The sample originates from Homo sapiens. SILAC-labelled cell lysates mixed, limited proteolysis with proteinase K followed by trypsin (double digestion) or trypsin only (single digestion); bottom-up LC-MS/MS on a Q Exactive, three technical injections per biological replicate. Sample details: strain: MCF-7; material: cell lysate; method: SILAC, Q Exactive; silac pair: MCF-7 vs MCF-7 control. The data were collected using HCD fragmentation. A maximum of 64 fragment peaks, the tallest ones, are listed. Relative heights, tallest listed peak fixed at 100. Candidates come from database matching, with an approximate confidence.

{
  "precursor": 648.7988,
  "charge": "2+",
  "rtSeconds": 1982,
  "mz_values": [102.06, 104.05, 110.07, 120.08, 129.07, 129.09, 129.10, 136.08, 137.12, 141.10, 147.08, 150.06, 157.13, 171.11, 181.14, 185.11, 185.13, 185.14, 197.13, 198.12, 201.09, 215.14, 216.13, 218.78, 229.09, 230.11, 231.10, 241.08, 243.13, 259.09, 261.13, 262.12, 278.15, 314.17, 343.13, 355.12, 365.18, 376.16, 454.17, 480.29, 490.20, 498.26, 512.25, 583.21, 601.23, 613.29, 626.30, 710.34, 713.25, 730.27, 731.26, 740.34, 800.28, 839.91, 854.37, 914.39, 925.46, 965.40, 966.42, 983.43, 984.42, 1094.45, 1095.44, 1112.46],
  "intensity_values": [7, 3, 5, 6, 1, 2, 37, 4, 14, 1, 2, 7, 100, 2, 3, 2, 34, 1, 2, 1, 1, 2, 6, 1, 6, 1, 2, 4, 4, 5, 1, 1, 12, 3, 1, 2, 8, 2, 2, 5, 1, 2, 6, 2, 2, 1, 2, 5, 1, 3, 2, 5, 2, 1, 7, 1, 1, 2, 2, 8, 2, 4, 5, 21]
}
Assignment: AIEENNNFSKM
Confidence in the match: medium, 65%
Next best: ALEENNNFSKM (very low, 35%)
Precursor neutral mass: 1295.583 Da
Peaks accounted for, taking the likeliest candidate: imm. E (102.06); imm. M (104.05); imm. F (120.08); y(1) (150.06); a(2) (157.13); b(2) (185.13); internal SK-H2O (198.12); internal IE-CO (215.14); internal SK (216.13); internal NN (229.09); internal EE-CO (231.10); internal EE-H2O (241.08); internal IE (243.13); internal EE (259.09); y(2)-NH3 (261.13); internal NF (262.12); y(2) (278.15); b(3) (314.17); internal NNN (343.13); y(3) (365.18); internal NNNF (490.20); y(4) (512.25); y(5) (626.30); y(6) (740.34); y(7) (854.37); b(8)-H2O (914.39); y(8) (983.43); y(9)-H2O (1094.45); y(9)-NH3 (1095.44); y(9) (1112.46)